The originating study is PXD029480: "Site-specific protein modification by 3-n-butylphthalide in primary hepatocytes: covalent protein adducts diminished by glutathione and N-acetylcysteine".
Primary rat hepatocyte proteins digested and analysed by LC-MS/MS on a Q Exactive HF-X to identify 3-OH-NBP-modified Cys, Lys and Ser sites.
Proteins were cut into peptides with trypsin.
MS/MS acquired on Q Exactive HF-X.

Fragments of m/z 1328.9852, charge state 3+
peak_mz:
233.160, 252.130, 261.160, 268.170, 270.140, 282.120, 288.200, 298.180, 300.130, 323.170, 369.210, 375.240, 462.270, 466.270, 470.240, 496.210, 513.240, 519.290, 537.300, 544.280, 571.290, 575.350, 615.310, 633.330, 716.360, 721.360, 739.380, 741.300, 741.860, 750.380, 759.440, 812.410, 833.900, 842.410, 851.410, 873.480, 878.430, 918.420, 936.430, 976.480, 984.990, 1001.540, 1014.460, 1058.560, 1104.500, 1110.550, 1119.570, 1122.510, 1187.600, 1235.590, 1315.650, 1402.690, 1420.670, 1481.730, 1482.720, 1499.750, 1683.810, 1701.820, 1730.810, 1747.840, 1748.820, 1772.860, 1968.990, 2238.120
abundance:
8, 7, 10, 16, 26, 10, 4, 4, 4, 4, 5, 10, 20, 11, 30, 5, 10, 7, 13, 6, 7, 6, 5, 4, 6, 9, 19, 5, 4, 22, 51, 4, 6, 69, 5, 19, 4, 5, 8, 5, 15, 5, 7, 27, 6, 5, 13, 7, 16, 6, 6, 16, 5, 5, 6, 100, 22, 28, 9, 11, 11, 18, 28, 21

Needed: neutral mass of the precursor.
(m/z − 1.00728) × 3 = 3983.934 Da.

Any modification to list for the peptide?
Yes. Mods: oxidation on W23.

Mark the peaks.
261.160 → b2
288.200 → y2
300.130 → int NAN
375.240 → y3
462.270 → y4
466.270 → int PATPV
470.240 → int PVAW[Oxidation]
537.300 → int PATPVA
544.280 → b5-H2O
575.350 → y5
615.310 → b6-H2O
633.330 → b6
716.360 → b7-H2O
741.860 → y14-NH3^2
750.380 → y14^2
759.440 → y7
842.410 → y15-H2O^2
851.410 → y15^2
873.480 → y8
878.430 → y16-NH3^2
918.420 → b9-H2O
936.430 → b9
976.480 → y18-NH3^2
984.990 → y18^2
1001.540 → y9
1058.560 → y10
1104.500 → b10-H2O
1110.550 → y21-H2O^2
1119.570 → y21^2
1122.510 → b10
1187.600 → y11
1235.590 → b11
1315.650 → y12
1402.690 → y13
1420.670 → b13
1481.730 → y14-H2O
1482.720 → y14-NH3
1499.750 → y14
1683.810 → y15-H2O
1701.820 → y15
1730.810 → b16-NH3
1747.840 → b16
1772.860 → y16
1968.990 → y18
2238.120 → y21

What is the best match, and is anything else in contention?
LFATEATSDWLNANNVPATPVAW[Oxidation]PSQEGQNPSLSSIR
Estimated probability: 90%

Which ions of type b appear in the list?
b2, b6, b9, b10, b11, b13 and b16.

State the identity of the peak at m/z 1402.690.
The ion y13 gives the peak at m/z 1402.690; it corresponds to the last 13 residues (SQEGQNPSLSSIR), charge 1+.